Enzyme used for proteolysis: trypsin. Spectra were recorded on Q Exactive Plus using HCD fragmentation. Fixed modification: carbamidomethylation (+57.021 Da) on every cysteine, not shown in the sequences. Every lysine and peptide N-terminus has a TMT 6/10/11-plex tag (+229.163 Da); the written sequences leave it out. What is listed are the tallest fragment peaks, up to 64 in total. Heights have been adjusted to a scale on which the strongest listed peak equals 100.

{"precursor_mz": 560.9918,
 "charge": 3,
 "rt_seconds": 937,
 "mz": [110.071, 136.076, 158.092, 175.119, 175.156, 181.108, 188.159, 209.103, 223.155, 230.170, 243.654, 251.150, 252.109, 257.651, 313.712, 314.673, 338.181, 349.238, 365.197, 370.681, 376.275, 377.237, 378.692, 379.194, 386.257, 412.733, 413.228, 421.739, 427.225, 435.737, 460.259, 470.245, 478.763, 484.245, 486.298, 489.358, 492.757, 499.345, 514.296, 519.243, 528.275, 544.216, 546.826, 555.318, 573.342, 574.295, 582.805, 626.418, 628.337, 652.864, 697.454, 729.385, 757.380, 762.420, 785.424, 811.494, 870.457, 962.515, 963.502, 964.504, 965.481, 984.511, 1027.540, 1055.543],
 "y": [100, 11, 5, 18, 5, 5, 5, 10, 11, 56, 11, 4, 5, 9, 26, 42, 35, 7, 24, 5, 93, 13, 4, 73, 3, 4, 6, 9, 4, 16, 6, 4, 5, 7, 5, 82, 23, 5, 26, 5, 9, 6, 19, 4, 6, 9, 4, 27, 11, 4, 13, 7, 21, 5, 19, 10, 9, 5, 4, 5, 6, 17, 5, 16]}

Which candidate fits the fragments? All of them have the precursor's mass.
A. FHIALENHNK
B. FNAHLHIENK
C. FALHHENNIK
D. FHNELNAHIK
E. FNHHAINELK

Which one? D, FHNELNAHIK. Ion matches (b and y): 8 for A, 3 for B, 5 for C, 20 for D and 6 for E.

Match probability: 99%
Peak identities: imm. H (110.071) | y1 (376.275) | y2 (489.358) | b4++ (379.194) | whole tag (230.170) | b3++ (314.673) | y3 (626.418) | b2 (514.296) | y3++ (313.712) | b6++ (492.757) | b4 (757.380) | b6 (984.511) | b5++ (435.737) | b7 (1055.543) | b1 (377.237) | y4 (697.454) | b3 (628.337) | int. HI-CO (223.155) | int. AH (209.103) | y5 (811.494) | b5 (870.457) | b2++ (257.651) | b7++ (528.275) | b6-NH3++ (484.245) | a4 (729.385) | int. AH-CO (181.108) | b4-NH3++ (370.681) | a2 (486.298) | int. HN (252.109) | int. HI (251.150) | p-NH3+++ (555.318) | y9++ (652.864) | b5-NH3++ (427.225)